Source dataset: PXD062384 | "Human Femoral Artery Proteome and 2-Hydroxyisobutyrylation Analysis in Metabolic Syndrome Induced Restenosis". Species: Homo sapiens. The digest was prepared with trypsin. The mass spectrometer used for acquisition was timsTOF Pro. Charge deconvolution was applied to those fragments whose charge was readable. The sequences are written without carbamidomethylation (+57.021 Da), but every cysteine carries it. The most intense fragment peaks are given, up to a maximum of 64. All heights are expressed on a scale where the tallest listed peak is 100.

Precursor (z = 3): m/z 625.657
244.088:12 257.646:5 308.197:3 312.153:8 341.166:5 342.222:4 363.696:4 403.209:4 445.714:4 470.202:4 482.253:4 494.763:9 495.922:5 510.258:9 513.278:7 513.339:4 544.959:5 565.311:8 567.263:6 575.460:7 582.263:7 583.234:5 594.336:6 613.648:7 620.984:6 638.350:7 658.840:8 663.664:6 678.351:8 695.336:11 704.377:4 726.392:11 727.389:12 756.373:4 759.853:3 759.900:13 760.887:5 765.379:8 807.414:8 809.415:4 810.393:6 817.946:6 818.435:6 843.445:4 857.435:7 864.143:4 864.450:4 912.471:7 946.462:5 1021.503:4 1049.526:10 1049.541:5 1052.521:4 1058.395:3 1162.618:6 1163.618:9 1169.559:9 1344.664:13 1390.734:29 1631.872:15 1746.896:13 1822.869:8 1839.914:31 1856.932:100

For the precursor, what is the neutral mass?
Applying (m/z − 1.00728) × 3 yields 1873.949 Da.

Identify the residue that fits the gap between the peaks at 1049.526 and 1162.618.
The match is leucine or isoleucine (L/I): gap 113.092, residue mass 113.084.

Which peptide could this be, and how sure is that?
QDIENILHWNVTQHK
Reliability: secure

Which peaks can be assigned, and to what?
b2 244.088; y6^2 363.696; b8^2 482.253; y4 513.278; b5-H2O 582.263; b5-NH3 583.234; y5-H2O 594.336; y10^2 638.350; b6-H2O 695.336; y6 726.392; y12^2 759.900; b7-NH3 809.415; y7 912.471; b8-NH3 946.462; y8 1049.526; y9 1162.618; b11-H2O 1344.664; y13 1631.872; y14 1746.896

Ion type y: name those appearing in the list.
y4, y6, y7, y8, y9, y10, y12, y13 and y14.